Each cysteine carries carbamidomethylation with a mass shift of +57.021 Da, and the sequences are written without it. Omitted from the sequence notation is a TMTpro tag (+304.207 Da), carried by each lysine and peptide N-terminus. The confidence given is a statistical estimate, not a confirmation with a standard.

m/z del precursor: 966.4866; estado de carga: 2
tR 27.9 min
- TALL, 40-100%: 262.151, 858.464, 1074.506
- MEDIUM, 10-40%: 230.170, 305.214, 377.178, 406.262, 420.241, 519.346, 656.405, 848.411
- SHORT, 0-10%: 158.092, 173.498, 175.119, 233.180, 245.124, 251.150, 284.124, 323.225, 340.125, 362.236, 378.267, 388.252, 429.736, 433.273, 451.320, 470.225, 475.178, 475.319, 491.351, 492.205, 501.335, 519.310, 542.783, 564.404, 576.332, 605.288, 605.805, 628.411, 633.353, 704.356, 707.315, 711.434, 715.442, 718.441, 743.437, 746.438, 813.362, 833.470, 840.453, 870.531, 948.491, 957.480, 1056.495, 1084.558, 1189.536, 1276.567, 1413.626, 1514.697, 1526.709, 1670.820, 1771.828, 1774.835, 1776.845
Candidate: TLHSDPEGSVIDDSR
Posterior probability: 99%
PTMs: only the fixed ones
Theoretical neutral mass: 1930.9557 Da
Cleavages seen: 12 of 14
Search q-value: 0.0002
Source protein: AH receptor-interacting protein (Aip, Q5FWY5)
Location: 40-54
Observed mass: 1930.959 Da
Fragment annotation:
- y1 +R, 175.119
- y2 +S, 262.151
- y3 +D, 377.178
- y4 +D, 492.205
- y5 +I, 605.288
- y6 +V, 704.356
- y8 +GS, 848.411
- y10 +PE, 1074.506
- y11 +D, 1189.536
- y12 +S, 1276.567
- y13 +H, 1413.626
- y13^2, 707.315
- y14 +L, 1526.709
- b1 +T, 406.262
- b2 +L, 519.346
- b3 +H, 656.405
- b4 +S, 743.437
- b5 +D, 858.464
- b7 +PE, 1084.558
- b7^2, 542.783
- b13, 1670.820
- y1-17, 158.092
- y2-17, 245.124
- y4-17, 475.178
- y10-18, 1056.495
- b2-18, 501.335
- b5-18, 840.453
- b9-18^2, 605.805
- a1, 378.267
- a2, 491.351
- a3, 628.411
- a4, 715.442
- precursor-18^2, 957.480
- LH internal, 251.150
- PEG internal, 284.124
- HSD internal, 340.125
- PEGSV internal, 470.225
- cleaved tag, 305.214

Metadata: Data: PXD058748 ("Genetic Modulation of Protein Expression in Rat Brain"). The sample material stems from Rattus norvegicus. Conditions of this sample: material: whole brain. The enzyme used for digestion was trypsin. Acquisition details: instrument Orbitrap Fusion, fragmentation HCD.